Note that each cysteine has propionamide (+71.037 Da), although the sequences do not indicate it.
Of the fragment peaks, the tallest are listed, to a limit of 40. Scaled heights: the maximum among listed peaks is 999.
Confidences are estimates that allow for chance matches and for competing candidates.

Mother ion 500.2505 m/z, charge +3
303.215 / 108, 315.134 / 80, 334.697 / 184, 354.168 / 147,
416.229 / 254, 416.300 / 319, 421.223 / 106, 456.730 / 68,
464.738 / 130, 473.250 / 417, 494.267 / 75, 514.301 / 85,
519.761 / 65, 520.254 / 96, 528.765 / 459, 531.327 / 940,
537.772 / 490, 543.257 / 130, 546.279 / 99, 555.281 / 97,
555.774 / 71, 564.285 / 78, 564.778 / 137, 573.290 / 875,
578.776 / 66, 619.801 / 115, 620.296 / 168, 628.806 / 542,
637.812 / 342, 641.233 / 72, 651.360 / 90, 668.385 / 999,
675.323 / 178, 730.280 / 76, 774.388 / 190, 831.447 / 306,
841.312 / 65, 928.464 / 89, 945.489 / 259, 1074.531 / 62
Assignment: (pyro)-ELEAENYHDIKR, 75%; something else, 25%
Precursor neutral mass: 1497.730 Da
Peak labels:
303.215 / 108 y2, 315.134 / 80 int. AEN, 334.697 / 184 y5²⁺, 354.168 / 147 b3,
416.229 / 254 y6²⁺, 416.300 / 319 y3, 421.223 / 106 ?, 456.730 / 68 ?,
464.738 / 130 y7-NH3²⁺, 473.250 / 417 y7²⁺, 494.267 / 75 ?, 514.301 / 85 y4-NH3,
519.761 / 65 ?, 520.254 / 96 ?, 528.765 / 459 y8-H2O²⁺, 531.327 / 940 y4,
537.772 / 490 y8²⁺, 543.257 / 130 ?, 546.279 / 99 ?, 555.281 / 97 ?,
555.774 / 71 ?, 564.285 / 78 y9-H2O²⁺, 564.778 / 137 y9-NH3²⁺, 573.290 / 875 y9²⁺,
578.776 / 66 ?, 619.801 / 115 ?, 620.296 / 168 ?, 628.806 / 542 y10-H2O²⁺,
637.812 / 342 y10²⁺, 641.233 / 72 ?, 651.360 / 90 y5-NH3, 668.385 / 999 y5,
675.323 / 178 ?, 730.280 / 76 ?, 774.388 / 190 ?, 831.447 / 306 y6,
841.312 / 65 ?, 928.464 / 89 y7-NH3, 945.489 / 259 y7, 1074.531 / 62 y8

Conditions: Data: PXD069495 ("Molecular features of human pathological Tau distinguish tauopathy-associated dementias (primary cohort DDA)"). Organism: Homo sapiens. The peptides result from digestion with trypsin. For these measurements the instrument was timsTOF Pro.